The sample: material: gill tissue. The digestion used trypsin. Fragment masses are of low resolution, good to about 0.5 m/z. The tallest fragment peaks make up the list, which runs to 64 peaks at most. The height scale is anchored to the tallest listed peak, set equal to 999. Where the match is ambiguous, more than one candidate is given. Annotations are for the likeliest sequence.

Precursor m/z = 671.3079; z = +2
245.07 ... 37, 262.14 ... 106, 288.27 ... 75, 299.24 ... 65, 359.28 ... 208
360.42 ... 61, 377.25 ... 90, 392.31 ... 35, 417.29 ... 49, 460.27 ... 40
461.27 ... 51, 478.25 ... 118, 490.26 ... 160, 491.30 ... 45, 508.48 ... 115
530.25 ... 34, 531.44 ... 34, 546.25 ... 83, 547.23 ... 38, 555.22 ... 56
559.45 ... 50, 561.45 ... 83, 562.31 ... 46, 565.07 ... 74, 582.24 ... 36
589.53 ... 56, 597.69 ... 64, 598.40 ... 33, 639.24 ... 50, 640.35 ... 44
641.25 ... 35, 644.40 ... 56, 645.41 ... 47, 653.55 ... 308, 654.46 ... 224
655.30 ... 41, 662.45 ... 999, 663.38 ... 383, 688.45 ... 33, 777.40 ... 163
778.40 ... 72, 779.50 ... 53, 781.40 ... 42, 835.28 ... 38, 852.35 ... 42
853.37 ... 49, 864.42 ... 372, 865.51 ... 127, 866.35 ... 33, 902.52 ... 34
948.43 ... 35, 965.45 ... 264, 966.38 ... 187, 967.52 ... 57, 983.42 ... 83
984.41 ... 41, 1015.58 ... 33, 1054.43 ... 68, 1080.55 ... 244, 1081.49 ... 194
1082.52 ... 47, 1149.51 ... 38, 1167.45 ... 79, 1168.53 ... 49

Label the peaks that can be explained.
y2 (288.27), y3 (359.28), y4 (490.26), y5 (561.45), y7 (777.40), y8 (864.42), y9 (965.45), y10 (1080.55), b2 (262.14), b3 (377.25), b4 (478.25), b7 (781.40), b8 (852.35), b9 (983.42), b10 (1054.43), b11 (1167.45), y6-H2O (644.40), y9-NH3 (948.43), b2-NH3 (245.07), b4-H2O (460.27), b4-NH3 (461.27), b8-NH3 (835.28), b11-H2O (1149.51), y3 iso1 (360.42), y4 iso1 (491.30), y7 iso1 (778.40), y8 iso1 (865.51), b9 iso1 (984.41), y10 iso1 (1081.49), b11 iso1 (1168.53)

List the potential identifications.
1) FNDTSDTAMAIR	firm, 99%

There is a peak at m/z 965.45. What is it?
The peak at m/z 965.45 comes from y9, that is, the last 9 residues (TSDTAMAIR), charge 1+.

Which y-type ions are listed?
y2, y3, y4, y5, y7, y8, y9 and y10.